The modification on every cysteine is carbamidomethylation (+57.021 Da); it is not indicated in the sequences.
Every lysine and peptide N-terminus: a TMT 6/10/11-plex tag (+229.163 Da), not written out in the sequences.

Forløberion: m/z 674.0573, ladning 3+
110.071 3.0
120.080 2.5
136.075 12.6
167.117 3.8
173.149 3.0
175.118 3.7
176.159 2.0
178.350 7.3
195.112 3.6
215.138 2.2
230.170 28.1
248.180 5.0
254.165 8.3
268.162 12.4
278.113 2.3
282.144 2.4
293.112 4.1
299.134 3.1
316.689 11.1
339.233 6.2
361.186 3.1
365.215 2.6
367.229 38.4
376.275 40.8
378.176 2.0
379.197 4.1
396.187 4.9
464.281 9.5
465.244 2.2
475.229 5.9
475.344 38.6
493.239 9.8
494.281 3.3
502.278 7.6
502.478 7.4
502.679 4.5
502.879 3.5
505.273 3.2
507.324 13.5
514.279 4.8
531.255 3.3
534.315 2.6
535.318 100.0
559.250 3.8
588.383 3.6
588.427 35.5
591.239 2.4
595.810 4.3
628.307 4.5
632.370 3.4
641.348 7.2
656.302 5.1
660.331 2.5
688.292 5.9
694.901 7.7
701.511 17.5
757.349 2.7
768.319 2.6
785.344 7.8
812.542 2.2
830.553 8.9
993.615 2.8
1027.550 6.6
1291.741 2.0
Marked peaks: y1 = 376.275; y2 = 475.344; y3 = 588.427; y4 = 701.511; y5 = 830.553; y6 = 993.615; y9 = 1291.741; y10++ = 694.901; b1 = 367.229; b2 = 464.281; b3 = 535.318; b3++ = 268.162; b4 = 632.370; b4++ = 316.689; b5++ = 365.215; b8 = 1027.550; b8++ = 514.279; b9++ = 595.810; b10++ = 660.331; y5-H2O = 812.542; b8-H2O++ = 505.273; a1 = 339.233; a3 = 507.324; PP-CO internal = 167.117; PP internal = 195.112; NY internal = 278.113; PPS internal = 282.144; YE internal = 293.112; PSN internal = 299.134; PPPS internal = 379.197; PPSN internal = 396.187; PPPSN internal = 493.239; PPSNY internal = 559.250; PSNYE internal = 591.239; PPPSNY internal = 656.302; PPSNYE internal = 688.292; imm H = 110.071; imm Y = 136.075; intact tag = 230.170
Best candidate: HPAPPPSNYEILVK [99%]
Formula: C89[13C]8H152N20[15N]2O24
Mass error: -2.9 ppm
Matched intensity: 81%
Cleavages seen: 11 of 13
Protein: Exosome complex exonuclease RRP44 (DIS3, Q9Y2L1)
Position in protein: 691-704
Protein's organism: Homo sapiens

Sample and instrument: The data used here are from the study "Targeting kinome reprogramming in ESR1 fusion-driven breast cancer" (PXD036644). Species listed for the study: Homo sapiens and Mus musculus. Sample conditions: material: patient-derived xenograft tumor; clinical group: ER-positive breast cancer; fraction: 04. Protease for the digest: trypsin. Fragmentation was carried out by HCD, with LTQ Orbitrap as the instrument.